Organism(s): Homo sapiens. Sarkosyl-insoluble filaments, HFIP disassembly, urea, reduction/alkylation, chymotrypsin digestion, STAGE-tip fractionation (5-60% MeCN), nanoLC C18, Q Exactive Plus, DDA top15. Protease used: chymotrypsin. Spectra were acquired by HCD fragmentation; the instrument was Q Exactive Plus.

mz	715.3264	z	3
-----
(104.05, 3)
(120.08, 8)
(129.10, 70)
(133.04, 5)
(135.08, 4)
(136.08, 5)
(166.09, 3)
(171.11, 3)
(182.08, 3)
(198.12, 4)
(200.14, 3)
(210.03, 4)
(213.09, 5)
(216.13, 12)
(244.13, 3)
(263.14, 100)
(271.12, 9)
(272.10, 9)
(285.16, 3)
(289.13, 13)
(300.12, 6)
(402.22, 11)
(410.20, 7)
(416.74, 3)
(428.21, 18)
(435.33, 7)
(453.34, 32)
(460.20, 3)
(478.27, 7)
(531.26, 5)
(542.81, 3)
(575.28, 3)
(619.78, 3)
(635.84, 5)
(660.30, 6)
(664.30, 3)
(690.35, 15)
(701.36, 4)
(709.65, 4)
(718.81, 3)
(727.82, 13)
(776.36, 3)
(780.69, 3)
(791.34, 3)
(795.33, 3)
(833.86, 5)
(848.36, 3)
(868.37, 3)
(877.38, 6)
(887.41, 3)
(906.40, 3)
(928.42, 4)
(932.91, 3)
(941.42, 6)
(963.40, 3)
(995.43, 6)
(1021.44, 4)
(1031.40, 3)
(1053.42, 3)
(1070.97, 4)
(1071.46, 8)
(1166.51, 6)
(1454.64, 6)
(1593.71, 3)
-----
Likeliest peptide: C[Carbamidomethyl]KLEEMGFKDTDPDSKPF
Posterior probability: 99%
Mass error: -1.3 ppm
Intensity explained: 61%
Cleavages seen: 14 of 17
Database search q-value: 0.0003
Observed mass: 2142.957 Da
Order not shown by the fragments: C1-K2, T11-D12, P13-D14
Marked peaks:
104.05 → imm M
120.08 → imm F
133.04 → a1+
166.09 → y1+
198.12 → int(SK-H2O)
213.09 → int(DP)
216.13 → int(SK)
244.13 → int(KD)
263.14 → y2+
271.12 → b2-H2O+
272.10 → b2-NH3+
289.13 → b2+
300.12 → int(PDS)
402.22 → b3+
428.21 → int(PDSK)
460.20 → int(KDTD)
478.27 → y4+
531.26 → b4+
575.28 → y10++
619.78 → b10++
660.30 → b5+
690.35 → y6+
709.65 → p-NH3+++
718.81 → b12-H2O++
727.82 → b12++
791.34 → b6+
833.86 → b14++
848.36 → b7+
868.37 → b15-H2O++
877.38 → b15++
928.42 → y16++
932.91 → b16-NH3++
941.42 → b16++
995.43 → b8+
1021.44 → y9+
1454.64 → b12+